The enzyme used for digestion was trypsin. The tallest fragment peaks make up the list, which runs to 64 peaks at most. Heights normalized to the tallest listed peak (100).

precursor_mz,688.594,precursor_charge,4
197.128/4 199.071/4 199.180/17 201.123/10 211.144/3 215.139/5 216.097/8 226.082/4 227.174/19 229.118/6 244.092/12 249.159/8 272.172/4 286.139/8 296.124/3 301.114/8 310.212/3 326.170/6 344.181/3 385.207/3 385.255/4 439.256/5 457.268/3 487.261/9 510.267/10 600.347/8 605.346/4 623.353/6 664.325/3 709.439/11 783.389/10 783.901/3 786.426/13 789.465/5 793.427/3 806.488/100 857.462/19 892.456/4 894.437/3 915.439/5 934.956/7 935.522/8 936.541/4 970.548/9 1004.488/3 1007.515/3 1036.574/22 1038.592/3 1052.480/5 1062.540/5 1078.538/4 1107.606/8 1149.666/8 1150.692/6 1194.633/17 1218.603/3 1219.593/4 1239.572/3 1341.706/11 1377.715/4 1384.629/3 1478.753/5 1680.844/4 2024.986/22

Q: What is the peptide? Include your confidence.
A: NEGVEVVGVSTDSHFSHLAWINTPR 99%

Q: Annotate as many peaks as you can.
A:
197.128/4[unknown] 199.071/4[unknown] 199.180/17[unknown] 201.123/10[unknown] 211.144/3[unknown] 215.139/5[unknown] 216.097/8[a2] 226.082/4[b2-H2O] 227.174/19[unknown] 229.118/6[unknown] 244.092/12[b2] 249.159/8[unknown] 272.172/4[y2] 286.139/8[internal EGV] 296.124/3[unknown] 301.114/8[b3] 310.212/3[unknown] 326.170/6[unknown] 344.181/3[unknown] 385.207/3[y6-NH3++] 385.255/4[unknown] 439.256/5[unknown] 457.268/3[unknown] 487.261/9[y4] 510.267/10[unknown] 600.347/8[y5] 605.346/4[unknown] 623.353/6[unknown] 664.325/3[unknown] 709.439/11[unknown] 783.389/10[unknown] 783.901/3[unknown] 786.426/13[y6] 789.465/5[unknown] 793.427/3[unknown] 806.488/100[unknown] 857.462/19[y7] 892.456/4[unknown] 894.437/3[unknown] 915.439/5[unknown] 934.956/7[y16++] 935.522/8[unknown] 936.541/4[unknown] 970.548/9[y8] 1004.488/3[y18-NH3++] 1007.515/3[unknown] 1036.574/22[unknown] 1038.592/3[unknown] 1052.480/5[unknown] 1062.540/5[y19++] 1078.538/4[unknown] 1107.606/8[y9] 1149.666/8[unknown] 1150.692/6[unknown] 1194.633/17[y10] 1218.603/3[unknown] 1219.593/4[unknown] 1239.572/3[unknown] 1341.706/11[y11] 1377.715/4[unknown] 1384.629/3[unknown] 1478.753/5[y12] 1680.844/4[unknown] 2024.986/22[y18]
Another precursor seems to contribute: ILLTEPPLNPLR [z=2] - b2 227.174, y3 385.255, y6 709.439, y7 806.488, y9 1036.574, y10 1149.666